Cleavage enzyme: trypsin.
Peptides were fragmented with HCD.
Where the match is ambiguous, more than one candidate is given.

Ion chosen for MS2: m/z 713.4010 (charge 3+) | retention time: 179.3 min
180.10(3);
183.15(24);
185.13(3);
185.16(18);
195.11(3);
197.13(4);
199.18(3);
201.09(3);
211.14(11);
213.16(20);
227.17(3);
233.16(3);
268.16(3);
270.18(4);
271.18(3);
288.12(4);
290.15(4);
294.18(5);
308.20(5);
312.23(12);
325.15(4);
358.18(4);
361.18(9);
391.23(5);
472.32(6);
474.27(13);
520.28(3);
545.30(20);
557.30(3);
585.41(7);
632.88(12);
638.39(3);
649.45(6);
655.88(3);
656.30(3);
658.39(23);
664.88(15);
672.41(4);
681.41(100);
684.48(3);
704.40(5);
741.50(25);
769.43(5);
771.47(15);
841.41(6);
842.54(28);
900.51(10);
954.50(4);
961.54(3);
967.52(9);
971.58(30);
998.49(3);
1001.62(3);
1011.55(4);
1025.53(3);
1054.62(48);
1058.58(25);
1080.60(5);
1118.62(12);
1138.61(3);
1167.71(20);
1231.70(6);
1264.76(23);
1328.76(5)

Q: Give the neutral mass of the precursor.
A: 2137.181 Da, obtained as 3 × (m/z − 1.00728).

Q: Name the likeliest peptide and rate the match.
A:
* VLVIGNEANGISAEILALADR	very high, 99%

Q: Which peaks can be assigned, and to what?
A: y2 290.15 | y3 361.18 | y4 474.27 | y5 545.30 | y6 658.39 | y7 771.47 | y8 900.51 | y10 1058.58 | b2 213.16 | b3 312.23 | b10 967.52 | b11 1080.60 | a2 185.16 | internal-VIG 270.18 | internal-SAE 288.12

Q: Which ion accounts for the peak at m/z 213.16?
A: m/z 213.16, ion b2, the first 2 residues (VL), charge 1+.

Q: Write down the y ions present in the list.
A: y2, y3, y4, y5, y6, y7, y8 and y10.

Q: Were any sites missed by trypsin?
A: No, none.